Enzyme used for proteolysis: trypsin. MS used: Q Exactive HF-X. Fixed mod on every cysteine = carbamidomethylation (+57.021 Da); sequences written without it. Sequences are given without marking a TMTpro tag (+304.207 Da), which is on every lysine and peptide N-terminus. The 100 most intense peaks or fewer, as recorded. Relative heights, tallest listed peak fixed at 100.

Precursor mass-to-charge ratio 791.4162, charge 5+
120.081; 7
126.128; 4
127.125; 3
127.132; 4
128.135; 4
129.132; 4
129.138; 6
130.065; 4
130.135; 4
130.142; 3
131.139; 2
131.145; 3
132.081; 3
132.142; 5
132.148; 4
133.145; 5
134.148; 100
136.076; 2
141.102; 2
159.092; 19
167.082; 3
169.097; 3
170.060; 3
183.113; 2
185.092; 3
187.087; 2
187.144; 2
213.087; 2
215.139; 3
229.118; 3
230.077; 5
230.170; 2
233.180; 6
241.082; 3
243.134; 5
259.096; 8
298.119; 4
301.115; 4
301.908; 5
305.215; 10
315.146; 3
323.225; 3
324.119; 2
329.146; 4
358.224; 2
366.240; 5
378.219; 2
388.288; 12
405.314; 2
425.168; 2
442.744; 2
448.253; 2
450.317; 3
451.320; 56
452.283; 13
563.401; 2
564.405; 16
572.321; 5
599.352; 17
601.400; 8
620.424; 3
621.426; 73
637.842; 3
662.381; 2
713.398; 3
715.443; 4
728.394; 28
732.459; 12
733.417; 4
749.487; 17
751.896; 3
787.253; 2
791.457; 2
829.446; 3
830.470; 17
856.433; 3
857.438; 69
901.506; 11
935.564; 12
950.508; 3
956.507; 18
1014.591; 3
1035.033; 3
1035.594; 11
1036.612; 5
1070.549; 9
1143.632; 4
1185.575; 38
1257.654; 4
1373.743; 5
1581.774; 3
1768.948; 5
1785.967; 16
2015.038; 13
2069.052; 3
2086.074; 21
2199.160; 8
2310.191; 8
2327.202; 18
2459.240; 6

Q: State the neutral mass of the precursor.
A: First m/z − 1.00728, then × 5: 3952.045 Da.

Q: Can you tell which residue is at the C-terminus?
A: K = lysine.

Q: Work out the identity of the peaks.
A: F immonium 120.081 | reporter ion 126.128 | reporter ion 127.125 | reporter ion 127.132 | reporter ion 128.135 | reporter ion 129.132 | reporter ion 129.138 | reporter ion 130.135 | reporter ion 130.142 | reporter ion 131.139 | reporter ion 131.145 | reporter ion 132.142 | reporter ion 132.148 | reporter ion 133.145 | reporter ion 134.148 | internal-PA-CO 141.102 | W immonium 159.092 | internal-PA 169.097 | internal-DP-CO 185.092 | internal-DP 213.087 | internal-LE-CO 215.139 | internal-EV 229.118 | internal-ND 230.077 | internal-LE 243.134 | internal-NDA 301.115 | tag ion 305.215 | internal-WQ 315.146 | internal-VND 329.146 | y1 451.320 | b1 452.283 | y2 564.405 | b2 599.352 | internal-PAK 601.400 | y3 621.426 | internal-KND 662.381 | internal-PAKN 715.443 | b3 728.394 | y4-NH3 732.459 | internal-AKND 733.417 | y4 749.487 | a4 829.446 | internal-PAKND 830.470 | b4 857.438 | internal-PAKNDA 901.506 | y5 935.564 | b11^2 950.508 | b5 956.507 | b13-NH3^2 1035.033 | y6 1036.612 | b6 1070.549 | b7 1185.575 | b10-NH3 1768.948 | b10 1785.967 | b12 2015.038 | b13-NH3 2069.052 | b13 2086.074 | b14 2199.160 | b15-H2O 2310.191 | b16 2459.240

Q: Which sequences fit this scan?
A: FFEEVNDPAKNDALEMVEETTWQGLK - very strong, 99%

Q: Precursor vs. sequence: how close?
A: The deviation from the calculated m/z of 791.4150 is +1.5 ppm.

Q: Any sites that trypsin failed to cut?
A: No cut occurred after K10, so the count is 1.

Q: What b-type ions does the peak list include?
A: b1, b2, b3, b4, b5, b6, b7, b10, b11, b12, b13, b14 and b16.